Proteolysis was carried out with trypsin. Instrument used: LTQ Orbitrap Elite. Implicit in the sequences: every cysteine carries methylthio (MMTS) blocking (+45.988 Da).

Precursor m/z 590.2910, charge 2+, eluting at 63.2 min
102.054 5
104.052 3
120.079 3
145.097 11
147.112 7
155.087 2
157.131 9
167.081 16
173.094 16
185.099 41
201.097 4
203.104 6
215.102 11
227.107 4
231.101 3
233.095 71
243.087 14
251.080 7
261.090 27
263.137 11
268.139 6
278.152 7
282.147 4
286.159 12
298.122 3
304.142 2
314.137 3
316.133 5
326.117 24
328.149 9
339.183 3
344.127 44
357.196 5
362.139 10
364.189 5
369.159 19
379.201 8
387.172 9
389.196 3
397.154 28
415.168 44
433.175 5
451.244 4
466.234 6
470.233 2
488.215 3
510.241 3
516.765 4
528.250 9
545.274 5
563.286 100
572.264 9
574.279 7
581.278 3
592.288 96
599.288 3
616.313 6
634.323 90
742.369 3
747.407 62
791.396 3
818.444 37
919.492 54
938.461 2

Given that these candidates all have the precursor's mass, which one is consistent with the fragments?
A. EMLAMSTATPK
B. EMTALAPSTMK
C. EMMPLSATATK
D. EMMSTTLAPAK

Pick B, EMTALAPSTMK.

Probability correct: 0.99
Assignments: a1 (102.054), imm M (104.052), internal-TA-CO (145.097), y1 (147.112), internal-TA (173.094), a2 (233.095), b2 (261.090), y2 (278.152), y5 2+ (282.147), b3-H2O (344.127), b3 (362.139), y3 (379.201), b4-H2O (415.168), b4 (433.175), y9-H2O 2+ (451.244), y4 (466.234), y10-H2O 2+ (516.765), b5-H2O (528.250), y5-H2O (545.274), y5 (563.286), b6-H2O (599.288), y6-H2O (616.313), y6 (634.323), y7 (747.407), y8 (818.444), y9 (919.492)